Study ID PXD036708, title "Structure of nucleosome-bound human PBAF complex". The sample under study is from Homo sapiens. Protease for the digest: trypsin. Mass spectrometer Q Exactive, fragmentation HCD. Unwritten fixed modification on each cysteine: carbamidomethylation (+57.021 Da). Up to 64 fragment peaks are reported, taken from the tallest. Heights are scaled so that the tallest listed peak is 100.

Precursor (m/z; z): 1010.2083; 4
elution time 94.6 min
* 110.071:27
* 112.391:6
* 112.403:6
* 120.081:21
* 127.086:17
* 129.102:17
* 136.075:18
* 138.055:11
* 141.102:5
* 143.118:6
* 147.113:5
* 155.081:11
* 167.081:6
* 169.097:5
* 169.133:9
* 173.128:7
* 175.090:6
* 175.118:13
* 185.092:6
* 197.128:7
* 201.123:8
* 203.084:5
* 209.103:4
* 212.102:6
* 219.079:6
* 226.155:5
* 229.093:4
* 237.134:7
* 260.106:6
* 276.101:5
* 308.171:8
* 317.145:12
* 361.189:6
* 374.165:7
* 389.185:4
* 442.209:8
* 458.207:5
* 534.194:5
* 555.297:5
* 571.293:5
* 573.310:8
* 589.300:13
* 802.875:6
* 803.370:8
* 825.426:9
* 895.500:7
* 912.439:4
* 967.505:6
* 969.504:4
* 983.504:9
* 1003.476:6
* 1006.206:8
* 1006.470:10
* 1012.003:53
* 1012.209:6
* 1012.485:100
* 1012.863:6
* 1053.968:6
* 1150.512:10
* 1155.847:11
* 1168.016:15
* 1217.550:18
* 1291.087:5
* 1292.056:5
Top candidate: AM[Oxidation]GISIPSPVMENNFVDLTEDTEEPKKTDVAECGPGGS
Estimated probability: 90%
Next best: n/a
Modifications: oxidation on M2
Precursor mass error: -4.6 ppm
Matched intensity: 25%
Backbone bonds with an ion: 12 of 37
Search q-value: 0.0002
Protein: Bromodomain-containing protein 7 (BRD7, Q9NPI1)
Protein positions: 614-651
Taxon: Homo sapiens
Order taken from the database: A1-M2, S5-I6, P7-V10, M11-N14, D17-L18, T19-E32, P35-S38
Assigned peaks: 120.081 F immonium, 1217.550 y23++, 1168.016 y22++, 589.300 b6, 317.145 y4, 155.081 b2-CH4SO, 1150.512 y32+++, 374.165 y5, 1053.968 y20++, 219.079 b2, 212.102 b3-CH4SO, 361.189 a4, 1291.087 y24++, 571.293 b6-H2O, 276.101 b3, 458.207 b5-H2O, 534.194 y6, 389.185 b4, 969.504 b10